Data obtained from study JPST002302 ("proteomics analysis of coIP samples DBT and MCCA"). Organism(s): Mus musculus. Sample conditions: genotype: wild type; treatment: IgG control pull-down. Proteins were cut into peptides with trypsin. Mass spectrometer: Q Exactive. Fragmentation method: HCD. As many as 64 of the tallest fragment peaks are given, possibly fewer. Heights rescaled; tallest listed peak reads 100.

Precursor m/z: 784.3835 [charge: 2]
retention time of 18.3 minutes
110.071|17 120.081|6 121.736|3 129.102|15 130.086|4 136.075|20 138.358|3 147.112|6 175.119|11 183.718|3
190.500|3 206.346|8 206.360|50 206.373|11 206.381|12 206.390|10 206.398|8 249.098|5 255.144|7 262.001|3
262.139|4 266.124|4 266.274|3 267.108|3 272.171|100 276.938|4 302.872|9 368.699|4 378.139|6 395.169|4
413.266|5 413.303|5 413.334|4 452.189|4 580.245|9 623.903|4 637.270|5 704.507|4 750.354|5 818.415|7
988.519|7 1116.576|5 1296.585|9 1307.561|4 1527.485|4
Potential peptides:
- ANEHQGIGFLNDPR (0.90)
Modifications: none | Molecular formula: C67H102N22O22 | Monoisotopic mass: 1566.7539 Da | Precursor mass error: -0.9 ppm | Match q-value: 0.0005 | Source protein: Regulator of nonsense transcripts 1 (Upf1, Q9EPU0) | Neutral mass: 1566.752 Da | Order not shown by the fragments: A1-H4, G8-D12
Ion assignments:
  110.07 Imm-H
  120.08 Imm-F
  175.12 y1
  249.10 int. EH-H2O
  255.14 y2-NH3
  266.12 int. HQ
  267.11 int. EH
  272.17 y2
  395.17 int. EHQ
  452.19 b4
  580.25 b5
  637.27 b6
  750.35 b7
  818.42 y7
  988.52 y9
  1116.58 y10
  1296.59 b12